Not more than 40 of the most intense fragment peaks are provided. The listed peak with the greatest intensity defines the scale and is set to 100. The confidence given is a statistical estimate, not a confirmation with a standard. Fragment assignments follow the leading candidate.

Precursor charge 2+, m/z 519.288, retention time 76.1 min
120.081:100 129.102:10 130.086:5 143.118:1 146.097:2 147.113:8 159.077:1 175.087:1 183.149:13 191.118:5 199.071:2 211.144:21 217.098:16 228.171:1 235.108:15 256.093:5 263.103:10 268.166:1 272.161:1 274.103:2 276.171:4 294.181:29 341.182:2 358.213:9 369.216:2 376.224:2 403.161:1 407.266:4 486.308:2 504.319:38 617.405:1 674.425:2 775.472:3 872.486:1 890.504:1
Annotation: imm(F) at 120.081; y1-H2O at 129.102; y1-NH3 at 130.086; y1 at 147.113; internal TG at 159.077; internal IP-CO at 183.149; internal IP at 211.144; a2 at 235.108; internal DTG-H2O at 256.093; b2 at 263.103; internal GIP at 268.166; internal TGI at 272.161; internal DTG at 274.103; y2-H2O at 276.171; y2 at 294.181; internal PLF at 358.213; internal TGIP at 369.216; b4-H2O at 403.161; y3 at 407.266; y4-H2O at 486.308; y4 at 504.319; y5 at 617.405; y6 at 674.425; y7 at 775.472; y8-H2O at 872.486; y8 at 890.504
Best match: FDTGIPLFK
Assignment confidence: high
Close rivals: n/a
Modified residues: none | Molecular formula: C51H76N10O13 | Monoisotopic mass: 1036.5593 Da | Source protein: GMP synthase [glutamine-hydrolyzing] (guaA, Q73LZ4) | Position in protein: 124-132 | Neutral mass: 1036.561 Da

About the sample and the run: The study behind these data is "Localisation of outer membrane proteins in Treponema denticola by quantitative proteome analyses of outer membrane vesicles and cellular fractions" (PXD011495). The sample comes from Treponema denticola ATCC 35405. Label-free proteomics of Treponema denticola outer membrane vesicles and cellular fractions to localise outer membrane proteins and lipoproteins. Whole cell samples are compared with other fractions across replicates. The proteins were cleaved with trypsin. Instrument = Q Exactive; fragmentation = HCD.